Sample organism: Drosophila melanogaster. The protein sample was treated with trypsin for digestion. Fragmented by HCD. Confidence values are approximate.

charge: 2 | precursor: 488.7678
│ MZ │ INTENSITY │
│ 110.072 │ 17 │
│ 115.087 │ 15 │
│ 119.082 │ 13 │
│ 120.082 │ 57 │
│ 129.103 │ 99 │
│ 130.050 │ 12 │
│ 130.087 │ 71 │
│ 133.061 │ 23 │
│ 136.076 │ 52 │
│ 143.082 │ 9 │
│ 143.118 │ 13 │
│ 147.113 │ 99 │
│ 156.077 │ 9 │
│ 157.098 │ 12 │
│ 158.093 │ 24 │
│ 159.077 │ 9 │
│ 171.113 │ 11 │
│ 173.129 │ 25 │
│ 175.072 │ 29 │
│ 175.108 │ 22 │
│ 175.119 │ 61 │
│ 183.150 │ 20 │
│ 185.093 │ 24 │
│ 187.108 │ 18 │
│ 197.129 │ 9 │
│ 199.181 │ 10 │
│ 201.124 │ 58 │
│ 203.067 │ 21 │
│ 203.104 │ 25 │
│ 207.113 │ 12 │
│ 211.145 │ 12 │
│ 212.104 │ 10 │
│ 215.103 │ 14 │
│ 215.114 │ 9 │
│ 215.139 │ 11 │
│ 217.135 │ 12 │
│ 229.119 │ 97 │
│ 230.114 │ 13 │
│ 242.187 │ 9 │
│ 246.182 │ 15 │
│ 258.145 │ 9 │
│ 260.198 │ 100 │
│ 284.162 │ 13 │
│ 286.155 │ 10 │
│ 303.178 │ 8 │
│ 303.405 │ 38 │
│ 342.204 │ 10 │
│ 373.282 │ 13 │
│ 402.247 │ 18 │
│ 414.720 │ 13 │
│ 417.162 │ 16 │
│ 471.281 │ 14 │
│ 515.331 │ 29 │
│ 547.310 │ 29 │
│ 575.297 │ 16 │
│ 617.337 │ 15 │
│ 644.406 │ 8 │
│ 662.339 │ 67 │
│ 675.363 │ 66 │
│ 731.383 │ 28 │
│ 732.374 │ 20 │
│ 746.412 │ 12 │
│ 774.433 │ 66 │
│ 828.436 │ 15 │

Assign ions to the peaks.
158.093 → y1-NH3
175.108 → a2
175.119 → y1
185.093 → b2-H2O
203.104 → b2
284.162 → b3-H2O
286.155 → y2-NH3
303.178 → y2
402.247 → y3
515.331 → y4
675.363 → y5
774.433 → y6

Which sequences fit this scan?
1. TTVC(cam)LVQR, probability 99%

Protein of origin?
Nitrilase and fragile histidine triad fusion protein NitFhit (NitFhit, O76464), residues 373 to 380.

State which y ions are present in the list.
y1, y2, y3, y4, y5 and y6.

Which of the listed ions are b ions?
b2.